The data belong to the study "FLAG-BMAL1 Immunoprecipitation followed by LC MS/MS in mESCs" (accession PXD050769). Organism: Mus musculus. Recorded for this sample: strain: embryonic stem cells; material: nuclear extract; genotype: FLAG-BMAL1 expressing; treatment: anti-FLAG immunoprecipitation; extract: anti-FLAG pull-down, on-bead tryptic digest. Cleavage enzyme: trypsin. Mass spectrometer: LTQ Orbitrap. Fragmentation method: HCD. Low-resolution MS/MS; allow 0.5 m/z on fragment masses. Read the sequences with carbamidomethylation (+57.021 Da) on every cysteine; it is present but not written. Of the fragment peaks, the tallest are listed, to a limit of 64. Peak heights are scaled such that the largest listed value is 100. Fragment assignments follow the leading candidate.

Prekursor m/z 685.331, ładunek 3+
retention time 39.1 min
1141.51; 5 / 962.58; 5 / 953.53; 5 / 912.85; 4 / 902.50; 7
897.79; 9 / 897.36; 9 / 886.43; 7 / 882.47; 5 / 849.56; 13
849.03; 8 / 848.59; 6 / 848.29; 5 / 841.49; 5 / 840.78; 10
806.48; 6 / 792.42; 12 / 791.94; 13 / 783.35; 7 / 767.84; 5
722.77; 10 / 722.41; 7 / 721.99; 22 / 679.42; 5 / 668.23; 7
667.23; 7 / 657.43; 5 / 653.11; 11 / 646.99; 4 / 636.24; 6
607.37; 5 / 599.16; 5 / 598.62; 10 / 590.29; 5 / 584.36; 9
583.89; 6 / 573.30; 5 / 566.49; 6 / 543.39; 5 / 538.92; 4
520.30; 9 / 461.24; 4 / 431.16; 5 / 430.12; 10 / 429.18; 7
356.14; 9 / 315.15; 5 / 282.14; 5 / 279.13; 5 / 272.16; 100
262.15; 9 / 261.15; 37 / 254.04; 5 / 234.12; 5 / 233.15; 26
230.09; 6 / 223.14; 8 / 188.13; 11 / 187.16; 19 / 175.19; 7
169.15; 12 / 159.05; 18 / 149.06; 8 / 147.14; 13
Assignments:
147.14 y1
233.15 a2
261.15 b2
356.14 b3-H2O
520.30 y4
590.29 y5-NH3
607.37 y5
653.11 parent-H3PO4^3
721.99 y13^2
791.94 y15-H3PO4^2
840.78 y15^2
848.59 y16-H3PO4^2
897.36 y16^2
Match: MELGT(ph)PLRHSGSTSPYLK (toss-up, 60%) or MELGTPLRHSGS(ph)TSPYLK (long shot, 10%) or MELGTPLRHSGSTS(ph)PYLK (long shot, 10%) or MELGTPLRHS(ph)GSTSPYLK (long shot, 10%)
The site of the modification is ambiguous.